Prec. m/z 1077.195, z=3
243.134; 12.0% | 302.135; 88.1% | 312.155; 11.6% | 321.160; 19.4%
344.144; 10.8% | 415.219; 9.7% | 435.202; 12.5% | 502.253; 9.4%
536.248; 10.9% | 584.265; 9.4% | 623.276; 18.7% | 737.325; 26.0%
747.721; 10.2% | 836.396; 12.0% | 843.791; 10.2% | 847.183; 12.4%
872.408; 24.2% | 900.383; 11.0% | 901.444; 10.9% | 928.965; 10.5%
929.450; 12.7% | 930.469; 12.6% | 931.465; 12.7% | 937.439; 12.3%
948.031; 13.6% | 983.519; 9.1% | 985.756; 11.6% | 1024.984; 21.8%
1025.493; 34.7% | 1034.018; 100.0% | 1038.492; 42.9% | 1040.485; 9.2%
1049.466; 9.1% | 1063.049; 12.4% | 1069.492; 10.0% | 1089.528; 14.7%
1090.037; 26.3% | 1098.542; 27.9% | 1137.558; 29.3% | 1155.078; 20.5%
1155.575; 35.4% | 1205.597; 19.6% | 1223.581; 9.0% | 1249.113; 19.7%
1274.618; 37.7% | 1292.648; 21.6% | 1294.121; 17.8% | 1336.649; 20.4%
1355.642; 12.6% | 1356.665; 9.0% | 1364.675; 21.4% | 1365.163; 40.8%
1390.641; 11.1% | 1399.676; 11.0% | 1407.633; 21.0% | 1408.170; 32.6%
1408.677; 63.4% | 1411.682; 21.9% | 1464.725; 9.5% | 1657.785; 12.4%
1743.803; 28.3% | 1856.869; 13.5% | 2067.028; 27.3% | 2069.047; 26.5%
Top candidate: TAELSGSSSTLEPIISSSAHHVTTVNSTNC(+71.04)K - moderate
Precursor neutral mass: 3228.563 Da
Fragment ions: {"internal EL": 243.134, "b3": 302.135, "y2": 321.160, "b4": 415.219, "y3": 435.202, "b5": 502.253, "y4": 536.248, "y5": 623.276, "y6": 737.325, "y7": 836.396, "y16 2+": 872.408, "y17 2+": 928.965, "y8": 937.439, "y19-NH3 2+": 1025.493, "y19 2+": 1034.018, "y9": 1038.492, "y20-H2O 2+": 1089.528, "y20-NH3 2+": 1090.037, "y20 2+": 1098.542, "y10": 1137.558, "y21 2+": 1155.078, "y21 2+ 13C": 1155.575, "y22 2+": 1205.597, "y23 2+": 1249.113, "y11": 1274.618, "y24 2+": 1292.648, "y26 2+": 1364.675, "y27-NH3 2+": 1399.676, "y27 2+": 1408.170, "y27 2+ 13C": 1408.677, "y12": 1411.682, "y28 2+": 1464.725, "y16": 1743.803, "y17": 1856.869, "y19": 2067.028}

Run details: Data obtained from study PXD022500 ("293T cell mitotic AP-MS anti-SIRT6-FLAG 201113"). Organism: Homo sapiens. The peptides result from digestion with trypsin. Instrument: Q Exactive HF; fragmentation: HCD.